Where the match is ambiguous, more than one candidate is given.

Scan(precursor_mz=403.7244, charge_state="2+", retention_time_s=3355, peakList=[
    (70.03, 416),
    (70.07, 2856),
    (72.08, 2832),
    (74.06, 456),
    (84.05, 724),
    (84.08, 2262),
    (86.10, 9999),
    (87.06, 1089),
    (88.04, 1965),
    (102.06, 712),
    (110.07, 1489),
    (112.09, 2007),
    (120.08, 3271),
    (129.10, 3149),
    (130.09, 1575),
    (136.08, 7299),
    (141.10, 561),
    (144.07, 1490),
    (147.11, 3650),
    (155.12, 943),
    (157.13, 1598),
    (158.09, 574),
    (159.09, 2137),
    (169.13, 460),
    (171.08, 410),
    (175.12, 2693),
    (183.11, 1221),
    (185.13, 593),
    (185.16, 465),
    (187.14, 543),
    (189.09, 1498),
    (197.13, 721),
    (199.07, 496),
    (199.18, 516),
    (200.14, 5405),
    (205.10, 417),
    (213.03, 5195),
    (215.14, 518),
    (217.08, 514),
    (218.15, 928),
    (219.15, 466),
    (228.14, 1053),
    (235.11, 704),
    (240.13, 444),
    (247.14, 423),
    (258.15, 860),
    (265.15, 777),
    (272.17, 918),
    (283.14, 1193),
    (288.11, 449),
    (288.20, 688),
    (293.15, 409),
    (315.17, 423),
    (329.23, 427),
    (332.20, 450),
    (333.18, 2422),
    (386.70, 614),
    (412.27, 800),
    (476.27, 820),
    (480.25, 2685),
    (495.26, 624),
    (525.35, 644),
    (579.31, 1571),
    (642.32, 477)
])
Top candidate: NLVFGEK
Certainty: probable
Could also be: none
Mods: none
Calculated mass: 805.4334 Da
Precursor error: +1.0 ppm
Intensity explained: 46%
Cleavages seen: 4 of 6
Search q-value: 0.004
Source protein: Clustered mitochondria protein homolog (clu-1, P34466)
Protein's organism: Caenorhabditis elegans
Cleavage: one end was not made by the enzyme
Order not fixed by the main ion series: N1-L2, G5-E6
Ion assignments:
72.08 → imm V
84.05 → imm E-18
84.08 → imm K-17
86.10 → imm L/I
87.06 → a1
102.06 → imm E
120.08 → imm F
129.10 → y1-18
130.09 → y1-17
147.11 → y1
200.14 → a2
228.14 → b2
258.15 → y2-18
315.17 → y3-18
333.18 → y3
480.25 → y4
579.31 → y5
642.32 → b6-18

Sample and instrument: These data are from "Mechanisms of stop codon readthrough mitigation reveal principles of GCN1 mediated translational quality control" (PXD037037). The study covers Caenorhabditis elegans and Homo sapiens. Enzyme used for proteolysis: trypsin. Fragmentation: HCD; instrument: Q Exactive HF.